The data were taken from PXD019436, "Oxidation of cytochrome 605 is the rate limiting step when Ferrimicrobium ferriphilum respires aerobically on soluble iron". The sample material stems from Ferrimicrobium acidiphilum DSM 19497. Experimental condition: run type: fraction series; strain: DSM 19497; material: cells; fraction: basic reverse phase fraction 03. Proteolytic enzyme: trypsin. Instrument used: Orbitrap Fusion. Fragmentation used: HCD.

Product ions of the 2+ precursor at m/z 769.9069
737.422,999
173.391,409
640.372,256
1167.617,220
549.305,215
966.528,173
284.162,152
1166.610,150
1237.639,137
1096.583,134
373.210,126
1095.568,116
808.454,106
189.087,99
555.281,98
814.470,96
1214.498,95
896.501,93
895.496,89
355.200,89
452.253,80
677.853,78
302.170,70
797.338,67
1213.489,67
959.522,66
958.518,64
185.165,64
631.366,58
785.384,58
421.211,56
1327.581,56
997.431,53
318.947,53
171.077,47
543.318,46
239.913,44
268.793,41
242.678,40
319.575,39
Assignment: TSIAAEASAPPPEKVA
Est. probability: 99%
Alternative assignments: nothing close
Mods: none; Molecular formula: C67H111N17O24; Theoretical neutral mass: 1537.7988 Da; Bond coverage: 10 of 15; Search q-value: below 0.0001; Protein: Putative ABC transporter-binding protein (FEAC_27220, A0A0D8FQH5); Position in protein: 375-390; Organism: Ferrimicrobium acidiphilum; Neutral mass: 1537.799 Da; Peptide ends: one end was not made by the enzyme; Residues whose order the peaks leave open: T1-S2, P12-A16
Fragment matches: b2-H2O (171.077); b2 (189.087); b3-H2O (284.162); b3 (302.170); b4-H2O (355.200); b4 (373.210); int(PPPE) (421.211); int(PPEK) (452.253); y5 (543.318); int(PPPEK) (549.305); b6-H2O (555.281); y6 (640.372); y7 (737.422); y8 (808.454); y9 (895.496); y9 iso1 (896.501); y10 (966.528); y11 (1095.568); y12 (1166.610); y13 (1237.639)